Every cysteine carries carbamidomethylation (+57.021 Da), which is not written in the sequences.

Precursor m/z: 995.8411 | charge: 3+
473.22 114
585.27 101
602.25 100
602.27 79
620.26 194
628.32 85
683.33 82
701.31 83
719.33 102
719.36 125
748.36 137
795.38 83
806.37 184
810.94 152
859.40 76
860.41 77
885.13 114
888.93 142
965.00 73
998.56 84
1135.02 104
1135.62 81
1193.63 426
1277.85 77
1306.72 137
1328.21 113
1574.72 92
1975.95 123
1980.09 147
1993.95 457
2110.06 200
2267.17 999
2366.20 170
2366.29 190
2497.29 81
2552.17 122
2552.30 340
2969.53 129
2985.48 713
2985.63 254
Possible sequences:
1. GGAFTGEVSAEM(+15.99)LVNLSIPWVILGHSER, very likely, 90%
Modifications: oxidation on M12
Calculated monoisotopic mass: 2984.5066 Da
Intensity explained: 51%
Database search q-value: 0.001
Order taken from the database: G1-T5, G6-E7, A10-V14, N15-S17, P19-L23, G24-R28
Annotated peaks: 2267.17 y20 | 2985.48 parent | 1193.63 y10 | 2552.30 y23 | 620.26 b7 | 806.37 b9 | 810.94 y14^2+ | 1306.72 y11 | 719.33 b8 | 585.27 y5 | 602.25 b7-H2O | 701.31 b8-H2O | 859.40 b10-H2O

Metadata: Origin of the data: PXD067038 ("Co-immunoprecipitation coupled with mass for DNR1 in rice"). The sample was taken from Oryza sativa. Recorded for this sample: strain: Zhonghua 11; genotype: pAct::DNR1-Flag transgenic; treatment: anti-Flag co-immunoprecipitation of DNR1-Flag; extract: anti-Flag immunoprecipitate, gel band. The enzyme used for digestion was trypsin. For these measurements the instrument was autoflex and fragmentation was done by CID.